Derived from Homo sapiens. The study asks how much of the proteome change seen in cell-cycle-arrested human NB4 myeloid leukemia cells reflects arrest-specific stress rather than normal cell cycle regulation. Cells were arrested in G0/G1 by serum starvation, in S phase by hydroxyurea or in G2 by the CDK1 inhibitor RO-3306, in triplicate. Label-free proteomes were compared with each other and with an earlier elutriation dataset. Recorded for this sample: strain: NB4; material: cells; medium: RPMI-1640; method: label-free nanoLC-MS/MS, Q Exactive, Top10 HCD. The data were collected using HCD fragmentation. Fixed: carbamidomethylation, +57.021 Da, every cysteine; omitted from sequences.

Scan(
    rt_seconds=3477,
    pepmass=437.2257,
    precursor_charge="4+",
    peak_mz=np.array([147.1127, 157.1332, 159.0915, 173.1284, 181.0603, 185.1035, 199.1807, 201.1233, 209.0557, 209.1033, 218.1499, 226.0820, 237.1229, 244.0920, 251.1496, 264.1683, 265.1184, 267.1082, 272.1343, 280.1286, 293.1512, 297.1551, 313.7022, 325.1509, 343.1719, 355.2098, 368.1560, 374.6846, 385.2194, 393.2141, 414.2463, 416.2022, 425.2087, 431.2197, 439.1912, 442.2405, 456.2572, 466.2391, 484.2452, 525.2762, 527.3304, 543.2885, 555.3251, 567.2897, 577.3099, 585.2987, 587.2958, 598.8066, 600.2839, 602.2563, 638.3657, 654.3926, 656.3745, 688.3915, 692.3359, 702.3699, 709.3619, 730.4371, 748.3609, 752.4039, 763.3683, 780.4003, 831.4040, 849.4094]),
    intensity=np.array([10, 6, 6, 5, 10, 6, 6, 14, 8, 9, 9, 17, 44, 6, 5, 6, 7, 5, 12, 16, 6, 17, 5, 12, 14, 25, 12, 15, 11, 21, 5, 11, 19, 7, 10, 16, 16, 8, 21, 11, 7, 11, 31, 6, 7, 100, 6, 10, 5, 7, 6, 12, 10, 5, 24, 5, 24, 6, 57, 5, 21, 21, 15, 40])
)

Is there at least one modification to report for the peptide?
No, none.

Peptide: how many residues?
Number of residues: 15.

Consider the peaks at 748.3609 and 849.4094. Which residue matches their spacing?
The peaks are 101.0485 apart, matching threonine (T) with residue mass 101.0477.

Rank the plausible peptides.
ENVIRDAVTYTEHAK
Certainty: high, 99%

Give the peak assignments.
y1 (147.1127), y2-NH3 (201.1233), int(HA) (209.1033), y2 (218.1499), b2-H2O (226.0820), int(TY-CO) (237.1229), b2 (244.0920), int(TY) (265.1184), int(EH) (267.1082), int(RD) (272.1343), y5(2+) (293.1512), b3-H2O (325.1509), int(RDA) (343.1719), y3 (355.2098), int(TEH) (368.1560), y6(2+) (374.6846), int(IRD) (385.2194), y7-H2O(2+) (416.2022), y7(2+) (425.2087), int(TEHA) (439.1912), int(RDAV) (442.2405), int(IRDA) (456.2572), y4-H2O (466.2391), y5-H2O (567.2897), y5 (585.2987), y12(2+) (702.3699), b6-H2O (709.3619), y6 (748.3609), b7-H2O (780.4003), y7-H2O (831.4040), y7 (849.4094)